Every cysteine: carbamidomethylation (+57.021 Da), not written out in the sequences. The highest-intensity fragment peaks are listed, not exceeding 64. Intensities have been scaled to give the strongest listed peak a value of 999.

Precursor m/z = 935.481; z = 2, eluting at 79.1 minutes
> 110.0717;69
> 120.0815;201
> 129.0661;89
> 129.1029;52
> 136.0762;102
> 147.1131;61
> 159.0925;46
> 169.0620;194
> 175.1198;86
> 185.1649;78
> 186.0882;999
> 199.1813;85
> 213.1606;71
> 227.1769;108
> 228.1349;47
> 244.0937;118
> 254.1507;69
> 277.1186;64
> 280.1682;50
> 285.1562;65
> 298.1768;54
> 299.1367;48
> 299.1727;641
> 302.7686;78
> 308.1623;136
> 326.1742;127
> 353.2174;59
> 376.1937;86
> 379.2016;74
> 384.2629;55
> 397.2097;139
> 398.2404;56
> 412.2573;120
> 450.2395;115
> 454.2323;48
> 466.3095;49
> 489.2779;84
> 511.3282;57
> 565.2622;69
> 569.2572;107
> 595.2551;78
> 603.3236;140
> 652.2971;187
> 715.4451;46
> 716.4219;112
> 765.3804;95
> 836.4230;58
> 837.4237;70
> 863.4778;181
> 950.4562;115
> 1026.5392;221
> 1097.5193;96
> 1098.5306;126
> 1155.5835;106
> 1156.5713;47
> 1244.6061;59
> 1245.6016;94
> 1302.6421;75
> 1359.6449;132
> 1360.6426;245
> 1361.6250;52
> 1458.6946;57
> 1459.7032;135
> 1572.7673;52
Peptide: GQILVDFFNALSDATMK
Estimated probability: 99%
Also possible: none
Formula: C84H132N20O26S; Explained intensity: 53%; Bonds covered: 14 of 16; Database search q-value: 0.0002; Order taken from the database: G1-Q2, T15-M16
Annotated peaks:
y1 +K 147.1131
y3 +TM 379.2016
y4 +A 450.2395
y5 +D 565.2622
y6 +S 652.2971
y7 +L 765.3804
y8 +A 836.4230
y9 +N 950.4562
y10 +F 1097.5193
y11 +F 1244.6061
y12 +D 1359.6449
y13 +V 1458.6946
b2 +GQ 186.0882
b3 +I 299.1727
b4 +L 412.2573
b5 +V 511.3282
y1-H2O 129.1029
b2-NH3 169.0620
a4 384.2629
internal-LV-CO 185.1649
internal-IL-CO 199.1813
internal-LV 213.1606
internal-IL 227.1769
immonium F 120.0815
y10 isotope 1098.5306

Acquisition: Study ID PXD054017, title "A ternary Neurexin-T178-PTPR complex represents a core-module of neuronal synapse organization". Organisms in this study: Mus musculus and Rattus norvegicus. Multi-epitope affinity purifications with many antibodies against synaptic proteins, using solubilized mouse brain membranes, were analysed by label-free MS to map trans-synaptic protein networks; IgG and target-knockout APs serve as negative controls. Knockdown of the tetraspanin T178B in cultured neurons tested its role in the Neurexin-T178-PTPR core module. Digestion enzyme: trypsin. Peptide fragmentation: HCD.